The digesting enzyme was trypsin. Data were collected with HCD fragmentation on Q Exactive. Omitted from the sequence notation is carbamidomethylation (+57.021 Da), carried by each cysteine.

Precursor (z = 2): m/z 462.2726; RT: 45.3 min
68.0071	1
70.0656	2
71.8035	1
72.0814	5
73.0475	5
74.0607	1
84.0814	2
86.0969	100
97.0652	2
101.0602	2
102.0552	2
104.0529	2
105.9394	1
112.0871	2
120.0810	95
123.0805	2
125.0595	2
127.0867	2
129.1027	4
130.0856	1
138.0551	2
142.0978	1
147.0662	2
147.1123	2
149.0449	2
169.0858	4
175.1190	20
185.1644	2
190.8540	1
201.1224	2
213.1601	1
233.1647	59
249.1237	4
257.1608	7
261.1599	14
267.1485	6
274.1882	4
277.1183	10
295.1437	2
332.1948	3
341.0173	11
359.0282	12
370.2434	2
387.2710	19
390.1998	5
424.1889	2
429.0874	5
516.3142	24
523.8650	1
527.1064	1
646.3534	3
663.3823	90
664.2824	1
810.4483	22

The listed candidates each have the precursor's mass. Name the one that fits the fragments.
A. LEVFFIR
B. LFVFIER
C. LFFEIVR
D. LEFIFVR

C. The number of matched b and y ions is 2 for A, 5 for B, 8 for C and 4 for D.

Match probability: 99%
Fragment matches: 175.1190 y1, 274.1882 y2, 387.2710 y3, 516.3142 y4, 663.3823 y5, 332.1948 y5^2, 810.4483 y6, 261.1599 b2, 257.1608 y2-NH3, 370.2434 y3-NH3, 646.3534 y5-NH3, 233.1647 a2, 185.1644 int(IV-CO), 213.1601 int(IV), 249.1237 int(FE-CO), 267.1485 int(FF-CO), 277.1183 int(FE), 295.1437 int(FF), 390.1998 int(FEI), 424.1889 int(FFE), 72.0814 immonium V, 86.0969 immonium L/I, 102.0552 immonium E, 112.0871 immonium R-NH3, 120.0810 immonium F